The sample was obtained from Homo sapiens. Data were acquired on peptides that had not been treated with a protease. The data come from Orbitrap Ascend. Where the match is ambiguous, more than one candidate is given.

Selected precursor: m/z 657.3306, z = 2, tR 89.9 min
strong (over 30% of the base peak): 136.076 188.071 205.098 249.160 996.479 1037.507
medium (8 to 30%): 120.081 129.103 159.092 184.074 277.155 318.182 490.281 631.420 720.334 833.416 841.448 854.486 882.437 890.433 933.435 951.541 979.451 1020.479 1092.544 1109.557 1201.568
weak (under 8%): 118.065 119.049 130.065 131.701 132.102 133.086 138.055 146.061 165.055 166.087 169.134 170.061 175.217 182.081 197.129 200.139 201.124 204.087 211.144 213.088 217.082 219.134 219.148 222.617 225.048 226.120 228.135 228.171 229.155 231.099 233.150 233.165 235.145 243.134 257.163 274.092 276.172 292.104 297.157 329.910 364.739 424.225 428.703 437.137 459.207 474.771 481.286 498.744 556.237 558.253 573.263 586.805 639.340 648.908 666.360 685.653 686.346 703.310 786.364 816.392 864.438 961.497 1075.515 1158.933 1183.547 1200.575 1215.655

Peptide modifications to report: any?
Modifications to report: none.

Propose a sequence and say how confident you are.
IYFKNSENLW
Estimated confidence: confident, 99%

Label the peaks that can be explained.
205.098 [y_1+] | 318.182 [y_2+] | 890.433 [y_7+] | 1037.507 [y_8+] | 1200.575 [y_9+] | 277.155 [b_2+] | 424.225 [b_3+] | 666.360 [b_5+] | 882.437 [b_7+] | 996.479 [b_8+] | 498.744 [b_8++] | 1109.557 [b_9+] | 1020.479 [y_8-NH3+] | 1183.547 [y_9-NH3+] | 979.451 [b_8-NH3+] | 1092.544 [b_9-NH3+] | 249.160 [a_2+] | 200.139 [int(NL-CO)] | 217.082 [int(SE)] | 228.135 [int(NL)] | 276.172 [int(FK)] | 120.081 [imm(F)] | 136.076 [imm(Y)] | 159.092 [imm(W)] | 1201.568 [y_9+ 13C]

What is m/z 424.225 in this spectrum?
The signal at m/z 424.225 is annotated b_3+: the first 3 residues (IYF), charge 1+.

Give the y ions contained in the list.
y1, y2, y7, y8 and y9.

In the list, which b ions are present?
b2, b3, b5, b7, b8 and b9.